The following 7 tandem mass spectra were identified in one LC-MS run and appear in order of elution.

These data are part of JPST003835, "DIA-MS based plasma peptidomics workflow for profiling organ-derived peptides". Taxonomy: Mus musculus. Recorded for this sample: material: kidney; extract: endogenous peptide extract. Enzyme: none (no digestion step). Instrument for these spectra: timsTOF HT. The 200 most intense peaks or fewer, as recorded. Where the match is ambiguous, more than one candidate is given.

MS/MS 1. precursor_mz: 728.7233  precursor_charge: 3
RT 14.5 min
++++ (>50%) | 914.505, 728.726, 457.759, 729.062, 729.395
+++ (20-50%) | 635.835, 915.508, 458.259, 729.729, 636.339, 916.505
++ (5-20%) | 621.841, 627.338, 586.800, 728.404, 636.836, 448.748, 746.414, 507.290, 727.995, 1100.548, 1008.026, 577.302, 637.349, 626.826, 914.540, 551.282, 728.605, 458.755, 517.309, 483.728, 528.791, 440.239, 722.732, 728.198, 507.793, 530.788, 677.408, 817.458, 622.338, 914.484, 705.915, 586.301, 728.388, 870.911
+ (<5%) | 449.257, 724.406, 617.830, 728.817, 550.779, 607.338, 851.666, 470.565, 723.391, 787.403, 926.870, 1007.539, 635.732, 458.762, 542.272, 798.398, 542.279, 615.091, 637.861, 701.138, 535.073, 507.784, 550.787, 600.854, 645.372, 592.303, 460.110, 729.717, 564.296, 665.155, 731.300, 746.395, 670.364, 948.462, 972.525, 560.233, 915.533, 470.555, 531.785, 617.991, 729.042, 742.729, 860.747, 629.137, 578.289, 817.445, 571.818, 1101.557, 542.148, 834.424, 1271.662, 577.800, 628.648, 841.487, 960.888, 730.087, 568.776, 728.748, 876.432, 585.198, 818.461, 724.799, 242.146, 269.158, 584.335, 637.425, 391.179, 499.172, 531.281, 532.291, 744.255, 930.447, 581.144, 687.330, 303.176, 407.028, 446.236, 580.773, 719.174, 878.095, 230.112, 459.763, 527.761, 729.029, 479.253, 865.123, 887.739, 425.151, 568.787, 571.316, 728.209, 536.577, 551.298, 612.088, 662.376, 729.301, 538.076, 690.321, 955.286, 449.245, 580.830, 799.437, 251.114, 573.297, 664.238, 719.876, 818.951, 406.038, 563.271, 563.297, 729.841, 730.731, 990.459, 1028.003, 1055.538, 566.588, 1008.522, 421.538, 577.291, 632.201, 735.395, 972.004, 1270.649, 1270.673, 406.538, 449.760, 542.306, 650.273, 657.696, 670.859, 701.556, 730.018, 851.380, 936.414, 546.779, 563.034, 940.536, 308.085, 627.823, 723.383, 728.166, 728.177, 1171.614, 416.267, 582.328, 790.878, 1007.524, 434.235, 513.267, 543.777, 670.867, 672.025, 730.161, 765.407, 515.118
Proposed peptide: AVADKVKEDSQVPATQTLQR - secure, 99%
What each peak is: 230.112 is int(TQ); 242.146 is b3+; 303.176 is y2+; 416.267 is y3+; 448.748 is y8-H2O++; 457.759 is y8++; 458.259 is y8++ isotope; 458.762 is y8++ 2nd isotope; 507.290 is y9++; 507.793 is y9++ isotope; 513.267 is b10-H2O++; 517.309 is y4+; 571.316 is y10++; 571.818 is y10++ isotope; 577.302 is b11-H2O++; 577.800 is b11-H2O++ isotope; 584.335 is b6+; 586.301 is b11++; 626.826 is b12-H2O++; 635.835 is b12++; 636.339 is b12++ isotope; 636.836 is b12++ 2nd isotope; 645.372 is y5+; 672.025 is y18+++; 719.876 is b14++; 722.732 is p-H2O+++; 728.726 is p+++; 746.414 is y6+; 799.437 is y7-H2O+; 817.458 is y7+; 818.461 is y7+ isotope; 834.424 is b16++; 841.487 is b8+; 876.432 is b17-NH3++; 914.505 is y8+; 915.508 is y8+ isotope; 916.505 is y8+ 2nd isotope; 972.004 is y17++; 1007.539 is y18++; 1171.614 is b11+; 1270.673 is b12+

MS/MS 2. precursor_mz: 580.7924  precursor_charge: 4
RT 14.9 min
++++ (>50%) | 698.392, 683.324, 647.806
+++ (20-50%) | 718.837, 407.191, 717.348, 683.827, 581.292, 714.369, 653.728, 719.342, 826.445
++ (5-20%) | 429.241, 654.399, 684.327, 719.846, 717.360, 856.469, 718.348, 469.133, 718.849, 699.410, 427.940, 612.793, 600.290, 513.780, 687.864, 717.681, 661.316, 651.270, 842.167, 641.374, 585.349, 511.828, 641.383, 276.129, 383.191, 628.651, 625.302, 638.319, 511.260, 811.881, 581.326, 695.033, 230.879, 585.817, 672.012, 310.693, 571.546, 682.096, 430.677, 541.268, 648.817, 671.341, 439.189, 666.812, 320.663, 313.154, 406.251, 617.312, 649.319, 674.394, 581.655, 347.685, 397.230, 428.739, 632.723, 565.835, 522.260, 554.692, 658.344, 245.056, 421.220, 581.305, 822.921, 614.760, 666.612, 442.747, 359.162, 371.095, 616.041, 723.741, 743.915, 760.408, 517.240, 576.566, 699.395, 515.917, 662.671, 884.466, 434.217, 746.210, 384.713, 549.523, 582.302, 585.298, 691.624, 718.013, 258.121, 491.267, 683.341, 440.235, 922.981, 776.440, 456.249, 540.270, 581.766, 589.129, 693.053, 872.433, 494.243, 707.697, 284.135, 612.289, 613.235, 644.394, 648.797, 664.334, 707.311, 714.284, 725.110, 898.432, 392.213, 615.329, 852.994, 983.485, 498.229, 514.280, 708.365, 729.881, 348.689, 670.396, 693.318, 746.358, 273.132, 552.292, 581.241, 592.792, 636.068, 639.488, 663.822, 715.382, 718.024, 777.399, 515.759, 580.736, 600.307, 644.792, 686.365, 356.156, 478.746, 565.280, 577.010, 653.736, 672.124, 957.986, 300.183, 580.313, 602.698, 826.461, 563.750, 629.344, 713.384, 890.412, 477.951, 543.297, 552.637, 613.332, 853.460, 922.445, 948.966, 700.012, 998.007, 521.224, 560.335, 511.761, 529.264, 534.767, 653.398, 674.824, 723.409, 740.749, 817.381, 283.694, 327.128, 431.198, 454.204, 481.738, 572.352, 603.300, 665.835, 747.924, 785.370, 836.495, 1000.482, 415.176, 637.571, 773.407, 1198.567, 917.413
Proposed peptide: AVVRASGGWAAASDSRKGGEPAGY - probable, 90%
What each peak is: 407.191 is y4+; 442.747 is b9++; 511.260 is y10++; 511.761 is y10++ isotope; 513.780 is b11++; 514.280 is b11++ isotope; 612.289 is y12++; 641.374 is b7+; 647.806 is y13++; 670.396 is a8+; 674.824 is y14-NH3++; 683.324 is y14++; 683.827 is y14++ isotope; 684.327 is y14++ 2nd isotope; 698.392 is b8+; 699.395 is b8+ isotope; 717.348 is y22+++; 717.681 is y22+++ isotope; 718.013 is y22+++ 2nd isotope; 718.348 is y22+++ 3rd isotope; 718.837 is y15++; 719.342 is y15++ isotope; 719.846 is y15++ 2nd isotope; 811.881 is y16++; 884.466 is b9+; 948.966 is b20-NH3++

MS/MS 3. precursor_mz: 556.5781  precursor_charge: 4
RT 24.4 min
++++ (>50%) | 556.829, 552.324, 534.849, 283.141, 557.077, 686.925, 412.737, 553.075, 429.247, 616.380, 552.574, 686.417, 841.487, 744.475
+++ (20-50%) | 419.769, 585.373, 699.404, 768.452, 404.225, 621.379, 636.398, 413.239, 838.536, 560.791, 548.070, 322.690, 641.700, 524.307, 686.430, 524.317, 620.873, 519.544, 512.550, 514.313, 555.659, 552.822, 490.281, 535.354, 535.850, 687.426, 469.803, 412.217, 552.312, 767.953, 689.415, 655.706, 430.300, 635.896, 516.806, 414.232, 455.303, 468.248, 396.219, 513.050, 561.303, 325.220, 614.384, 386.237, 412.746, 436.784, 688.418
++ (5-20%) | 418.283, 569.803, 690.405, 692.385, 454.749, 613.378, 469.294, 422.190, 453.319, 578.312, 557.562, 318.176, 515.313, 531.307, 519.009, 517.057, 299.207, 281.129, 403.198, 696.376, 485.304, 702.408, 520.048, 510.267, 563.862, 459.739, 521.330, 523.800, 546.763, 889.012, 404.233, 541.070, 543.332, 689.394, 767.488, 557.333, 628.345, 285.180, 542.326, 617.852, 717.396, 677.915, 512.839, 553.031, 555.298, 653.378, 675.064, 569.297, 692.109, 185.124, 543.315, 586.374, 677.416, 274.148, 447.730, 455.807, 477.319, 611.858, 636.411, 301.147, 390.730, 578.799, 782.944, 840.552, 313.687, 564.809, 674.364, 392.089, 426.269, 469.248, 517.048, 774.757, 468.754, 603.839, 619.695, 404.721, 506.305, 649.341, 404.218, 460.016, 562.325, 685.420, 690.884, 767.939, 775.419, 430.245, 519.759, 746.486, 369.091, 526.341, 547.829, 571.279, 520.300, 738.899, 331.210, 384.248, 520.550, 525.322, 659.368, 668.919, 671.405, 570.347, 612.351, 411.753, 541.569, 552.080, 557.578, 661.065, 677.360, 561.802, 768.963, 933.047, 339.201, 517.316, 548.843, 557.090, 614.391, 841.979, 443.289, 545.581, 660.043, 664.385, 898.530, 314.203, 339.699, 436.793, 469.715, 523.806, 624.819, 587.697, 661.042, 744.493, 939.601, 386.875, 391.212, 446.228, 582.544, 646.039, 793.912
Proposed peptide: KDGKIFYTTTPVKKWKAVL - secure, 99%
What each peak is: 283.141 is b3-H2O+; 299.207 is int(GKI); 301.147 is b3+; 412.217 is b4-NH3+; 414.232 is int(DGKI); 426.269 is int(TPVK); 429.247 is b4+; 430.300 is y4+; 436.784 is y7++; 453.319 is int(PVKK); 468.248 is b8-H2O++; 468.754 is b8-H2O++ isotope; 514.313 is int(KWKA); 515.313 is int(KWKA) isotope; 524.317 is b5-H2O+; 525.322 is b5-H2O+ isotope; 526.341 is y9-NH3++; 534.849 is y9++; 535.354 is y9++ isotope; 542.326 is b5+; 552.080 is p-H2O++++; 552.324 is p-NH3++++; 552.574 is p-NH3++++ isotope; 552.822 is p-NH3++++ 2nd isotope; 553.075 is p-NH3++++ 3rd isotope; 569.297 is b10-H2O++; 569.803 is b10-H2O++ isotope; 578.312 is b10++; 585.373 is y10++; 616.380 is y5+; 635.896 is y11++; 636.398 is y11++ isotope; 677.416 is y12-H2O++; 677.915 is y12-NH3++; 686.417 is y12++; 689.394 is b6+; 744.475 is y6+; 767.488 is int(PVKKWK); 767.953 is y13++; 768.452 is y13++ isotope; 841.487 is y14++; 889.012 is y15-H2O++

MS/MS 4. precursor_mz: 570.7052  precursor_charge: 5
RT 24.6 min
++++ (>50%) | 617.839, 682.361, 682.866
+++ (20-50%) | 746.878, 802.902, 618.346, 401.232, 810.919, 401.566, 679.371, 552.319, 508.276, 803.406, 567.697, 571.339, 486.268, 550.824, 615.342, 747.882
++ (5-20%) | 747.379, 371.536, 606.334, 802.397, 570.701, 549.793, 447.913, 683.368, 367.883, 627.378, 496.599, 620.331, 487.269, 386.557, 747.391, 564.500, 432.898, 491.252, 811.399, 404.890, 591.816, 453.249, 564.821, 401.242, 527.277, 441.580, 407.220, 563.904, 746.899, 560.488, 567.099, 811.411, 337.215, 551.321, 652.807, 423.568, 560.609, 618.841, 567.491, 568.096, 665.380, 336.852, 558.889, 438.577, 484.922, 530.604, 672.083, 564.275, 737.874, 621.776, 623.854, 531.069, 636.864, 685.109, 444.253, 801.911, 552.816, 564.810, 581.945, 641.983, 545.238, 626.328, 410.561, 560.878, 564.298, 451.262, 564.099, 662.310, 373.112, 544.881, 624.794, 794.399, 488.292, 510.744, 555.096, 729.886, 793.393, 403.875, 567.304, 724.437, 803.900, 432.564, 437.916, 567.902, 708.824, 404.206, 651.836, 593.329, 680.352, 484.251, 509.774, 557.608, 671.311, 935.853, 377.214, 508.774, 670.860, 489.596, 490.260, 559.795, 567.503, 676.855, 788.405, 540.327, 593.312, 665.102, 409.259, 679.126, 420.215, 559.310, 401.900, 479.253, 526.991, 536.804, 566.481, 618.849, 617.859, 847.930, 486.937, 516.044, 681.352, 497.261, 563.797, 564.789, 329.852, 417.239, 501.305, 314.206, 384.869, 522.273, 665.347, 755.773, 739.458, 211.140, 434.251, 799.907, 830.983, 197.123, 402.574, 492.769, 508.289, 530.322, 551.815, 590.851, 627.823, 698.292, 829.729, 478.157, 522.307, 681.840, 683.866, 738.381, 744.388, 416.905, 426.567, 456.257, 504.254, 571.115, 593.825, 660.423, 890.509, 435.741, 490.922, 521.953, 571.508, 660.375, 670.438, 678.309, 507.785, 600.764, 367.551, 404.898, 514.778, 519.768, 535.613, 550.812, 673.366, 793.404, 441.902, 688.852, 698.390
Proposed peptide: LSREMRKNLTQEEMQRMSTRVLL - probable, 90%
What each peak is: 401.232 is y7-H2O++; 410.561 is b10+++; 444.253 is int(STRV); 451.262 is b7++; 453.249 is b11+++; 486.268 is b4+; 487.269 is b4+ isotope; 488.292 is y8++; 508.276 is b8++; 508.774 is b8++ isotope; 552.319 is y9++; 552.816 is y9++ isotope; 564.821 is b9++; 567.099 is p-H2O^5; 567.304 is p-NH3^5; 567.503 is p-NH3^5 isotope; 570.701 is p^5; 606.334 is b10-H2O++; 615.342 is b10++; 617.839 is y10++; 618.346 is y10++ isotope; 618.841 is y10++ 2nd isotope; 618.849 is y10++ 2nd isotope; 670.860 is b11-NH3++; 673.366 is y11-H2O++; 679.371 is b11++; 682.361 is y11++; 682.866 is y11++ isotope; 683.368 is y11++ 2nd isotope; 683.866 is y11++ 3rd isotope; 737.874 is y12-H2O++; 738.381 is y12-H2O++ isotope; 746.878 is y12++; 747.379 is y12++ isotope; 747.882 is y12++ 2nd isotope; 799.907 is b13-NH3++; 801.911 is y13-H2O++; 802.397 is y13-NH3++; 810.919 is y13++

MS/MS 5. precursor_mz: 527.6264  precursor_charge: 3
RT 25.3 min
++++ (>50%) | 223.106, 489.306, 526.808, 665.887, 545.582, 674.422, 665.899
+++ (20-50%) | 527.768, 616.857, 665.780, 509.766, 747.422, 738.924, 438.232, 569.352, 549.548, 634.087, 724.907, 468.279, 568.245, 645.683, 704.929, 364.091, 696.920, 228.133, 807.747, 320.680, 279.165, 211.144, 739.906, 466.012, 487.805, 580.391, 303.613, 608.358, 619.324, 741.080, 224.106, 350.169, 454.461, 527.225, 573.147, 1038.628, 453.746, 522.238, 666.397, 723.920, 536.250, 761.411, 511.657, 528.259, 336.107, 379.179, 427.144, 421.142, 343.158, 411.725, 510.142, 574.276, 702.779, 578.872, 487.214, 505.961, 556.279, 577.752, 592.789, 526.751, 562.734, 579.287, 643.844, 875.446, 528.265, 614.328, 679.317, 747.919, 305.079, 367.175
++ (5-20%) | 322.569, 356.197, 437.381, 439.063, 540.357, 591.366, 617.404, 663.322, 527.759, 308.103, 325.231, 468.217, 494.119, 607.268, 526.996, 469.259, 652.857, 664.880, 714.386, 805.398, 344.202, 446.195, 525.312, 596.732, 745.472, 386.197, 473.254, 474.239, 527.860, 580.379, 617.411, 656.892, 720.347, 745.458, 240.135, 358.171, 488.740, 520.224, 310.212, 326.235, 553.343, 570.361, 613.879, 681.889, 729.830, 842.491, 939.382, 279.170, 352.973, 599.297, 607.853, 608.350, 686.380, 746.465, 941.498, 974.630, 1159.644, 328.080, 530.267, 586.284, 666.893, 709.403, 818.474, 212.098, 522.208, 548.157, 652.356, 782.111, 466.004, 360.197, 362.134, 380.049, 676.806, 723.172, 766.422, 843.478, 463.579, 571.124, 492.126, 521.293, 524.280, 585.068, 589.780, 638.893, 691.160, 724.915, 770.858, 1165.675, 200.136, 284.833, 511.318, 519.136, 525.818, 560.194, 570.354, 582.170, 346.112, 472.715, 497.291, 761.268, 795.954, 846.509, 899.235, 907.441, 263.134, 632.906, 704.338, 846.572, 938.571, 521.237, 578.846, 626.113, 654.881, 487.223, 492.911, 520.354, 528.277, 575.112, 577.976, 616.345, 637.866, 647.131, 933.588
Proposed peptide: SYVQEKTAGKPILF - secure, 99%
What each peak is: 223.106 is a2+; 279.165 is y2+; 350.169 is b3+; 487.805 is y9++; 489.306 is y4+; 607.268 is b5+; 616.345 is y11++; 617.404 is y5+; 656.892 is y12-H2O++; 665.887 is y12++; 674.422 is y6+; 745.458 is y7+; 746.465 is y7+ isotope; 747.422 is y13++; 747.919 is y13++ isotope; 846.509 is y8+; 907.441 is b8+

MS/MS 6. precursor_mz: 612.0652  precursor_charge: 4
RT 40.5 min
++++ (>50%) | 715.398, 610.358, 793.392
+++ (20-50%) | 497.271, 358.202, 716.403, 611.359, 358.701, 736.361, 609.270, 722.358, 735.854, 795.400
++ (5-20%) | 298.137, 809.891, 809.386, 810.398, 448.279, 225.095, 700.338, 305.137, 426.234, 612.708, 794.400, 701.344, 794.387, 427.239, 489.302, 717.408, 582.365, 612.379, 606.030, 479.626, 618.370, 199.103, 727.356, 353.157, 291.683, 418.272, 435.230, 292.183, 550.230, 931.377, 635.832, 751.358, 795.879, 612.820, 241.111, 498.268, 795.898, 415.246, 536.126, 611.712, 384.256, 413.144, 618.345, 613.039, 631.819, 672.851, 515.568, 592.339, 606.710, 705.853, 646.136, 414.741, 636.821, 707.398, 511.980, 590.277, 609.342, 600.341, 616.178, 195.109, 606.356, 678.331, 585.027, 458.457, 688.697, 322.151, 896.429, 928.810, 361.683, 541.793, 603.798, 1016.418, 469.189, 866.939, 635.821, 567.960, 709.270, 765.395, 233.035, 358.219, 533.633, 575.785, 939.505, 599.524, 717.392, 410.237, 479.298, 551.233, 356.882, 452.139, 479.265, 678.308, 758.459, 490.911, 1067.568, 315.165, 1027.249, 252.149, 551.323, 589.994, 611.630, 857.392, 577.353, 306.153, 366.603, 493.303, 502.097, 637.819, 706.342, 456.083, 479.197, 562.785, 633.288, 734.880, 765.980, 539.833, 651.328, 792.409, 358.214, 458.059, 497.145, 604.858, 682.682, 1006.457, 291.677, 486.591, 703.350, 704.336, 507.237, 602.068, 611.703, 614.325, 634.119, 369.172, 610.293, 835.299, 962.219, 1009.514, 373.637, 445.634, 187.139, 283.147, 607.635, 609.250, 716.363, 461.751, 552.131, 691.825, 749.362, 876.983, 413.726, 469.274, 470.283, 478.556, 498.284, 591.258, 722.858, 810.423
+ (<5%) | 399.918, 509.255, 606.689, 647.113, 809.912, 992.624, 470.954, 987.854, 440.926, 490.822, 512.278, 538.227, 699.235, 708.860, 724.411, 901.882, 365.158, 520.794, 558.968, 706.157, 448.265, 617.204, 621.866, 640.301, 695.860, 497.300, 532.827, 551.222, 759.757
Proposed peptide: HSQQQLAKYWEAFLPEAKAIS - probable, 90%
What each peak is: 225.095 is b2+; 241.111 is b4++; 298.137 is int(PEA); 305.137 is b5++; 353.157 is b3+; 358.202 is y7++; 358.214 is int(FLP); 358.701 is y7++ isotope; 361.683 is b6++; 414.741 is y8++; 418.272 is y4+; 426.234 is int(PEAK); 479.265 is y9-H2O++; 489.302 is y5+; 490.911 is b12+++; 497.271 is int(PEAKA); 498.268 is int(QQQL); 550.230 is int(YWEA); 551.233 is int(YWEA) isotope; 591.258 is b5-H2O+; 600.341 is y6-H2O+; 609.270 is b5+; 610.358 is int(PEAKAI); 611.359 is int(PEAKAI) isotope; 618.345 is y6+; 635.821 is b10++; 672.851 is y12-NH3++; 691.825 is b11-NH3++; 700.338 is b11++; 704.336 is b6-H2O+; 715.398 is y7+; 716.403 is y7+ isotope; 717.408 is y7+ 2nd isotope; 722.358 is b6+; 727.356 is b12-NH3++; 735.854 is b12++; 736.361 is b12++ isotope; 765.395 is a7+; 793.392 is b7+; 794.400 is b7+ isotope; 809.386 is b13++; 809.891 is b13++ isotope; 810.398 is b13++ 2nd isotope

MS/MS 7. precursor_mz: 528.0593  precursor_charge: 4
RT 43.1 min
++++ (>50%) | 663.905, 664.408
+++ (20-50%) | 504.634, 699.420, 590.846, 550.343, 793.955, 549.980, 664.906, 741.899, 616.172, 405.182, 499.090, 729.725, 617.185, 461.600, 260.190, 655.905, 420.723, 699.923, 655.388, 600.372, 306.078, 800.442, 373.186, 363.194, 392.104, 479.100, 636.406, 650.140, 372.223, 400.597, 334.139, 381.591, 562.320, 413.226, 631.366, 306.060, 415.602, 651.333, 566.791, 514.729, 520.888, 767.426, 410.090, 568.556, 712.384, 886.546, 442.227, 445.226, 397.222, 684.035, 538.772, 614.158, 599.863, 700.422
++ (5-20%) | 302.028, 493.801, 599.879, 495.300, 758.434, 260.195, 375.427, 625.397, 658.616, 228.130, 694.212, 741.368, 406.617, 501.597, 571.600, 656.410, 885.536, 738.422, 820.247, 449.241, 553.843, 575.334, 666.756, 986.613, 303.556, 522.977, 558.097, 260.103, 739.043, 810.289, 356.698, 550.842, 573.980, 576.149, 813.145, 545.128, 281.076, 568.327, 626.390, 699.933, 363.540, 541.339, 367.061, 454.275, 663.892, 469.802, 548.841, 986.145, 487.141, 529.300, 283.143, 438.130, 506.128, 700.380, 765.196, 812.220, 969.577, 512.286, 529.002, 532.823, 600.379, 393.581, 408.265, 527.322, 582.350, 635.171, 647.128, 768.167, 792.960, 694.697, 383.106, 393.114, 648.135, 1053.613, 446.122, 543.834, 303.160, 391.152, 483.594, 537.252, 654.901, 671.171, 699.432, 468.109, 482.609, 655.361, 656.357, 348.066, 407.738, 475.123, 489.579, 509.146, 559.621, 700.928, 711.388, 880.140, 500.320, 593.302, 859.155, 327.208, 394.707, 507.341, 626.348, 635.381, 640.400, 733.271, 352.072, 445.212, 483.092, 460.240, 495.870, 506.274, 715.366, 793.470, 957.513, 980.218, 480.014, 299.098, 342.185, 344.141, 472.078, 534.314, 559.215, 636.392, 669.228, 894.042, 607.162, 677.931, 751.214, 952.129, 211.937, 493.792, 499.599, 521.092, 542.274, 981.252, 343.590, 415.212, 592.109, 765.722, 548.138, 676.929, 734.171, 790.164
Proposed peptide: MAIPLWAGAVITGFRHKLK - probable, 90%
What each peak is: 260.195 is y2+; 413.226 is b4+; 493.801 is y8++; 495.300 is y18++++; 507.341 is y4-H2O+; 541.339 is y9-H2O++; 550.343 is y9++; 550.842 is y9++ isotope; 599.879 is y10++; 600.379 is y10++ isotope; 626.390 is y11-H2O++; 654.901 is y12-H2O++; 655.388 is y12-NH3++; 663.905 is y12++; 664.408 is y12++ isotope; 664.906 is y12++ 2nd isotope; 699.420 is y13++; 699.923 is y13++ isotope; 700.422 is y13++ 2nd isotope; 700.928 is y13++ 3rd isotope; 712.384 is b6+; 885.536 is y7+; 969.577 is y8-NH3+